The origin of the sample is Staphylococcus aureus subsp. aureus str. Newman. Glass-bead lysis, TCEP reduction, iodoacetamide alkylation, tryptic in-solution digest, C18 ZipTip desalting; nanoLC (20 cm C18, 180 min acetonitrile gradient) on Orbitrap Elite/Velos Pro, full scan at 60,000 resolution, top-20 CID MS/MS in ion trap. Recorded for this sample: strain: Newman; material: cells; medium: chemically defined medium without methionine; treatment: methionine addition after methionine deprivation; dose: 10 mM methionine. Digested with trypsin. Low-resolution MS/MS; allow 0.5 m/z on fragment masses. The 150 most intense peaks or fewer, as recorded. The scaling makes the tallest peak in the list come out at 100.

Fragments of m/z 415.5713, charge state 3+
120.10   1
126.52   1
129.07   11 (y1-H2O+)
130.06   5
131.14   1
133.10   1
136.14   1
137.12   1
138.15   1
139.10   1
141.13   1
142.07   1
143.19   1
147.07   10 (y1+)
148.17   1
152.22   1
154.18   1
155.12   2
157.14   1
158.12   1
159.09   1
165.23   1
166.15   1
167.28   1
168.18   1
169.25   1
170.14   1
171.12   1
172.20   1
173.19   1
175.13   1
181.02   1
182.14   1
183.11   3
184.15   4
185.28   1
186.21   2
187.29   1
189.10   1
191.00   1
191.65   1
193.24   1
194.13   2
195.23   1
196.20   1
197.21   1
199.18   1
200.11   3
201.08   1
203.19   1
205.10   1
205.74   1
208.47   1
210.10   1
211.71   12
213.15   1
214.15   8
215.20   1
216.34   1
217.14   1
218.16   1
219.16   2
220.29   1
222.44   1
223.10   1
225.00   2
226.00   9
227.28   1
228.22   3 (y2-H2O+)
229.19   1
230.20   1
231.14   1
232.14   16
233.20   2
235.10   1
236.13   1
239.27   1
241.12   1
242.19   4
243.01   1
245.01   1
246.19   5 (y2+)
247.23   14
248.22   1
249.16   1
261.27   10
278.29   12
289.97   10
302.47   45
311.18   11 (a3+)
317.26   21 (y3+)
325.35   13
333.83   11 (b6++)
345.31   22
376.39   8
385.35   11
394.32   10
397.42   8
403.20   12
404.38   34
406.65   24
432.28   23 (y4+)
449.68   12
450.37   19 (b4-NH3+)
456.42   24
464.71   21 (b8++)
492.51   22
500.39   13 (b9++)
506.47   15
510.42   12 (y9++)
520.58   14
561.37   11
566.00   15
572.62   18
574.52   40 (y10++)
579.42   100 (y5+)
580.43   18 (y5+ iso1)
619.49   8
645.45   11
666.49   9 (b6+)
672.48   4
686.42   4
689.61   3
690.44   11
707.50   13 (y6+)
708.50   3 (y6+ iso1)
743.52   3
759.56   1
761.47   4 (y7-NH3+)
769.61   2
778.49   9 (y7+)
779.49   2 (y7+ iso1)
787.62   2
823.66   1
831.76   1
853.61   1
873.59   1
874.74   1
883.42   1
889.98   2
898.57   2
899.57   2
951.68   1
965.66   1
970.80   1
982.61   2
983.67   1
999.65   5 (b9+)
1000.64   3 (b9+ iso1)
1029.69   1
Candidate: PKLQAQFDAVK
Conf.: confident
Could also be: none in contention
Mods: none; Formula: C57H93N15O16; Precursor error: -0.3 ppm; Intensity explained: 40%; Backbone bonds with an ion: 9 of 10; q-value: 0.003; From protein: Pyruvate dehydrogenase E1 component subunit alpha (pdhA, P60089); Location: 3-13; Taxon: Staphylococcus aureus; Observed mass: 1243.692 Da